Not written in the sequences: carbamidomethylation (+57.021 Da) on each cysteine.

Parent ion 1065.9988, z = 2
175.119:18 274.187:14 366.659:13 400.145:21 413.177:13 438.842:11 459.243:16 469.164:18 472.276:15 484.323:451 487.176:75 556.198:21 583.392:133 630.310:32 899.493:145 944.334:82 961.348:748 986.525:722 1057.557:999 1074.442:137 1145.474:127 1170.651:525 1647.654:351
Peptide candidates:
* (-17.03)-QSSNSSSDNALASSNDVPIVR (99%)
Elemental formula: C85H139N27O37
Matched intensity: 89%
Cleavages seen: 10 of 20
From protein: Serine/threonine protein phosphatase 2A regulatory subunit (LOC112294602, A0A2K1J428)
Location: 507-527
Protein's organism: Physcomitrium patens
Residues the ladder does not order: Q1-N4, S6-A10, S14-D16, P18-I19
What each peak is:
y1 175.119
y2 274.187
y4 484.323
y5 583.392
y8 899.493
y9 986.525
y10 1057.557
y11 1170.651
b4 400.145
b5 487.176
b10 961.348
b11 1074.442
b12 1145.474
b5-H2O 469.164
b6-H2O 556.198

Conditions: The biological source of the sample is Physcomitrium patens. Cleavage enzyme: trypsin. The spectra were recorded on LTQ Orbitrap Velos.